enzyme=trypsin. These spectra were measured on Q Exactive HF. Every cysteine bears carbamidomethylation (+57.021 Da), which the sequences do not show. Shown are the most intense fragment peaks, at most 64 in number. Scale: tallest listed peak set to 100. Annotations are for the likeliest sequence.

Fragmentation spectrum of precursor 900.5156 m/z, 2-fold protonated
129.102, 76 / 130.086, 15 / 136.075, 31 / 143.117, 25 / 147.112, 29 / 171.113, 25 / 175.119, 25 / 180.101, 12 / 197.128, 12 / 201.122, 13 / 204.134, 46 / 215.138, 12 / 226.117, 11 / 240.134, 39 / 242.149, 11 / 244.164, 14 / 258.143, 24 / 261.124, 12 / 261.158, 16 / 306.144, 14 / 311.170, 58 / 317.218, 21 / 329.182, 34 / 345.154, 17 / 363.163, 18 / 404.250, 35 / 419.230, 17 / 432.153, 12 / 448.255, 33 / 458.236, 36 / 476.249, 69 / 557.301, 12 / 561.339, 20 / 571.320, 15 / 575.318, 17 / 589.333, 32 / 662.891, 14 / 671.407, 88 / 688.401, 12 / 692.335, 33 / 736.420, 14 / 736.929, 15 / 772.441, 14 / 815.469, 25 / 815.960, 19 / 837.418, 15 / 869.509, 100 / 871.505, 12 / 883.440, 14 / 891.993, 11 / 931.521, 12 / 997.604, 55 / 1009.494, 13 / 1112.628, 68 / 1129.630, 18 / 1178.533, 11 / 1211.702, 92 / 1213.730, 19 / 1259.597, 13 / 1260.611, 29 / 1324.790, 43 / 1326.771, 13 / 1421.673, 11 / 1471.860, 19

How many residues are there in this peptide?
The peptide has 18 residues.

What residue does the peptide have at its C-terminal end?
Residue: lysine (K).

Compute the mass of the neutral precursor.
Mass (neutral) 1799.017 Da, computed as (m/z − 1.00728) × 2.

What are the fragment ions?
147.112 -> y1, 204.134 -> y2, 317.218 -> y3, 404.250 -> y4, 671.407 -> y7, 869.509 -> y9, 997.604 -> y10, 1112.628 -> y11, 1211.702 -> y12, 1324.790 -> y13, 662.891 -> y13++, 1471.860 -> y14, 736.420 -> y14++, 815.469 -> y16++, 171.113 -> b2, 258.143 -> b3, 329.182 -> b4, 476.249 -> b5, 589.333 -> b6, 688.401 -> b7, 931.521 -> b9, 1129.630 -> b11, 129.102 -> y1-H2O, 130.086 -> y1-NH3, 240.134 -> b3-H2O, 311.170 -> b4-H2O, 458.236 -> b5-H2O, 571.320 -> b6-H2O, 143.117 -> a2, 448.255 -> a5, 561.339 -> a6, 891.993 -> p-NH3++, 201.122 -> internal IS, 261.158 -> internal FI, 306.144 -> internal SAF, 419.230 -> internal ISAF

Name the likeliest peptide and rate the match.
GISAFIVDKPTPGLSLGK
Confidence: 99%